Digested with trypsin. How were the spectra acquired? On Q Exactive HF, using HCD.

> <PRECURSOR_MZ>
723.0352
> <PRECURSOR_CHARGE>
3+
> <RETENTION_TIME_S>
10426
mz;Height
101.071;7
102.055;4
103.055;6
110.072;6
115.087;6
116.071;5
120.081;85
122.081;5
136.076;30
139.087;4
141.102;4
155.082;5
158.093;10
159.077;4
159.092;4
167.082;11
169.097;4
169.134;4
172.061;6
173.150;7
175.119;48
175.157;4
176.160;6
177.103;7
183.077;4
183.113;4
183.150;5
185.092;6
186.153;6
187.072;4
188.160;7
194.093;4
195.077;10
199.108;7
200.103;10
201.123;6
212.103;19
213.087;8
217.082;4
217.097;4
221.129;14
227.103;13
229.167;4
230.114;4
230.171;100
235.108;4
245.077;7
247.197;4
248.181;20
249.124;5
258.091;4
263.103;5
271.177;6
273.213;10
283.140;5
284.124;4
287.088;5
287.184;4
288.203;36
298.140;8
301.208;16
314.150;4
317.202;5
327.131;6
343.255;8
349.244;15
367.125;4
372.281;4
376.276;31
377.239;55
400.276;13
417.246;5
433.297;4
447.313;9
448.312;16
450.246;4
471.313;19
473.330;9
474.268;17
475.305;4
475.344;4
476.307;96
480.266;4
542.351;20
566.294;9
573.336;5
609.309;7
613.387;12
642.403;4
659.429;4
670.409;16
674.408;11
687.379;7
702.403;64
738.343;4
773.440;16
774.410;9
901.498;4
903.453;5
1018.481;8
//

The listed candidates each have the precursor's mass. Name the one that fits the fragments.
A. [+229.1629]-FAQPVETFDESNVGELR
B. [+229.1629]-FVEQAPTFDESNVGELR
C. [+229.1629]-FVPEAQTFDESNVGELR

Answer: C, [+229.1629]-FVPEAQTFDESNVGELR. Matched b and y ion counts: 11 for A, 12 for B and 14 for C.

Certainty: 99%
Fragment annotation:
mz,ion
101.071,Q immonium
102.055,E immonium
120.081,F immonium
158.093,y1-NH3+
159.077,internal GE-CO
175.119,y1+
187.072,internal GE
199.108,internal PE-CO
200.103,internal AQ
212.103,internal QT-H2O
217.082,internal ES
221.129,internal TF-CO
227.103,internal PE
230.114,internal QT
230.171,intact tag
235.108,internal FD-CO
245.077,internal DE
249.124,internal TF
263.103,internal FD
271.177,y2-NH3+
288.203,y2+
298.140,internal PEA
349.244,a1+
377.239,b1+
417.246,y3+
448.312,a2+
474.268,y4+
476.307,b2+
573.336,y5+
674.408,a4+
687.379,y6+
702.403,b4+
773.440,b5+
774.410,y7+
901.498,b6+
903.453,y8+
1018.481,y9+